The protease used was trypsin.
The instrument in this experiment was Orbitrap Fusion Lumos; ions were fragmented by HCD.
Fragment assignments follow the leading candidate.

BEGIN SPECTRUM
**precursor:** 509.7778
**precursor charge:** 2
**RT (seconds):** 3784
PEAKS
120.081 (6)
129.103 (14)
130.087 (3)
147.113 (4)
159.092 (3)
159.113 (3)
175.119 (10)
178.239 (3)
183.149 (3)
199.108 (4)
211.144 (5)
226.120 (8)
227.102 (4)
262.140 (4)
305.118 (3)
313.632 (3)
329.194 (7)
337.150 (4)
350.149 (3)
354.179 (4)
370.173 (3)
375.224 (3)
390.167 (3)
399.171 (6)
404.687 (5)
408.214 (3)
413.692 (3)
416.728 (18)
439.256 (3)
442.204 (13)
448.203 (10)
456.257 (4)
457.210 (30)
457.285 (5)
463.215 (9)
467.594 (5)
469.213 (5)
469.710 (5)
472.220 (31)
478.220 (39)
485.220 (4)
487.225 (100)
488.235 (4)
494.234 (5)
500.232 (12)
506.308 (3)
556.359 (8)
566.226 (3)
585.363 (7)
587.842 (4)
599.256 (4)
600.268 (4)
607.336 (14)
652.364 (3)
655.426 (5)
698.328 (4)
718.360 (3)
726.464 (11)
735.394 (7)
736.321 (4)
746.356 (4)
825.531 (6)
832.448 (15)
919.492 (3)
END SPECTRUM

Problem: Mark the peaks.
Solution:
m/z 175.119: y1
m/z 607.336: y4
m/z 735.394: y5
m/z 832.448: y6
m/z 416.728: y6(2+)
m/z 408.214: y6-NH3(2+)
m/z 159.113: a2
m/z 120.081: imm. F
m/z 159.092: imm. W

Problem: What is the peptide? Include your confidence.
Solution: VSPQWFVR
Posterior probability: 99%

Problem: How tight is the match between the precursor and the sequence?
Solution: The error is +1.4 ppm, given a calculated m/z of 509.7771.

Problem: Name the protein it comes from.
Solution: Valine--tRNA ligase (valS, Q2RL27), residues 357 to 364; the same sequence is also encoded elsewhere (other genes: 1).

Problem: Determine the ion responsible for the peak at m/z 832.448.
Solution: That's y6 at m/z 832.448, in other words the last 6 residues (PQWFVR), charge 1+.

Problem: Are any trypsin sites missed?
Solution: Zero missed sites.